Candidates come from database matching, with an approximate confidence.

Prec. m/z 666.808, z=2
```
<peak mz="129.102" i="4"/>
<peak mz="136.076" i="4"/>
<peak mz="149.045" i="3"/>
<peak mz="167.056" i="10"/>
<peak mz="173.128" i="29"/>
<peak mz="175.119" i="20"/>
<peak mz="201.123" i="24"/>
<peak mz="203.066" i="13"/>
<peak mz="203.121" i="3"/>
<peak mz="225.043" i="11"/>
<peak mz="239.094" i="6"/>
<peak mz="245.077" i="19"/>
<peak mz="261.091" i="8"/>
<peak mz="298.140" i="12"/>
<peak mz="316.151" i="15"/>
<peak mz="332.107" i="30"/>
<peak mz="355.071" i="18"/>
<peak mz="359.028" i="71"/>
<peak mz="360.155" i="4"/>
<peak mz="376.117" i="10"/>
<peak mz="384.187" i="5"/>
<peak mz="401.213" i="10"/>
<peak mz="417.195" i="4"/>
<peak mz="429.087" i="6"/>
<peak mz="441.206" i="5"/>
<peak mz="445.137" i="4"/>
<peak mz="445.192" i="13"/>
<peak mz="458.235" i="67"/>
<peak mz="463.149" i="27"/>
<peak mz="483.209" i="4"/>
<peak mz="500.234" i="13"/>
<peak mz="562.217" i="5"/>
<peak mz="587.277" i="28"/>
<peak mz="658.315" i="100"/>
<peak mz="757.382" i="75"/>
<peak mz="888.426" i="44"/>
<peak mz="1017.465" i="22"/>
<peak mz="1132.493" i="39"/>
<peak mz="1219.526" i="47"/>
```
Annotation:
y6	658.315
y7	757.382
y4	458.235
y11	1219.526
y8	888.426
y10	1132.493
int(SDE)	332.107
a2	173.128
y5	587.277
int(SDEM)	463.149
b2	201.123
y9	1017.465
y1	175.119
int(DE)	245.077
b3	316.151
b4	445.192
int(SD)	203.066
y9-H2O(2+)	500.234
b3-H2O	298.140
int(DEM)	376.117
y3	401.213
int(EM)	261.091
y4-NH3	441.206
y3-NH3	384.187
int(EMV)	360.155
a4	417.195
Best match: ISDEMVAEGPER (firm)
Elemental formula: C54H89N15O22S | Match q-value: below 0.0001 | Source protein: ABC transporter, ATP-binding protein (CCNA_01586, A0A0H3C8C0) | Position in protein: 214-225 | Species: Caulobacter vibrioides | Precursor neutral mass: 1331.601 Da | Residues whose order the peaks leave open: P10-E11

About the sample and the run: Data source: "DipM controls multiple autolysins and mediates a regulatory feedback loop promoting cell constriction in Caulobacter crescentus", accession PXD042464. Source organism: Caulobacter vibrioides. Protease used: trypsin. The peptide ions were fragmented by HCD; the mass spectrometer was Q Exactive Plus.